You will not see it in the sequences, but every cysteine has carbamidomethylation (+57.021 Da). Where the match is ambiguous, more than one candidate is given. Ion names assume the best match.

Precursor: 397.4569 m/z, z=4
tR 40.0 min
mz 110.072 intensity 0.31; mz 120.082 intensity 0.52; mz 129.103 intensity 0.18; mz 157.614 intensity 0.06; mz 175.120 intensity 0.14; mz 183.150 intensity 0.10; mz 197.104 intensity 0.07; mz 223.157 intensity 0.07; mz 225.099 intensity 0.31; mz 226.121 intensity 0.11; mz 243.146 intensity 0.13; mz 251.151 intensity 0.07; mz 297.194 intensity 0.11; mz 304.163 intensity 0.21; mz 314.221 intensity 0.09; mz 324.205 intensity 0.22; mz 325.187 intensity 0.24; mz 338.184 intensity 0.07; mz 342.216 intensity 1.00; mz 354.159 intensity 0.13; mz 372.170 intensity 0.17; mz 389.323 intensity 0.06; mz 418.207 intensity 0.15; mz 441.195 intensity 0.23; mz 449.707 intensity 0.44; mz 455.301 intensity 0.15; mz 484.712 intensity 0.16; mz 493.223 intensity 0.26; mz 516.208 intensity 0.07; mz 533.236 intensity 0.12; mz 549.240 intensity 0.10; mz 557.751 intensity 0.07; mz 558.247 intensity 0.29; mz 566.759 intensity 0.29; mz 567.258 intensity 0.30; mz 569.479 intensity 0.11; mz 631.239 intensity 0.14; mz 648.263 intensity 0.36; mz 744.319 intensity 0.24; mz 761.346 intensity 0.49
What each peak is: 175.12 y1, 304.16 y2, 418.21 y3, 533.24 y4, 648.26 y5, 761.35 y6, 449.71 y7 2+, 493.22 y8 2+, 566.76 y9 2+, 243.15 b2, 342.22 b3, 455.30 b4, 516.21 y4-NH3, 631.24 y5-NH3, 744.32 y6-NH3, 372.17 y6-H2O 2+, 441.20 y7-NH3 2+, 484.71 y8-NH3 2+, 557.75 y9-H2O 2+, 558.25 y9-NH3 2+, 226.12 b2-NH3, 324.21 b3-H2O, 325.19 b3-NH3, 314.22 a3, 197.10 SH-CO internal, 223.16 HL-CO internal, 225.10 SH internal, 251.15 HL internal, 338.18 SHL internal, 110.07 imm H, 120.08 imm F, 567.26 y9 2+ 13C
Peptide: KNVLFSHLDDNER [99%]
Monoisotopic mass: 1585.7849 Da | Mass error: +8.6 ppm | Intensity explained: 90% | Bonds covered: 11 of 12 | From protein: cAMP-dependent protein kinase type I-alpha regulatory subunit (PRKAR1A, P10644) | Protein's organism: Homo sapiens | Residues the ladder does not order: K1-N2

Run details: Material from Homo sapiens was analysed. Fragmentation method: HCD.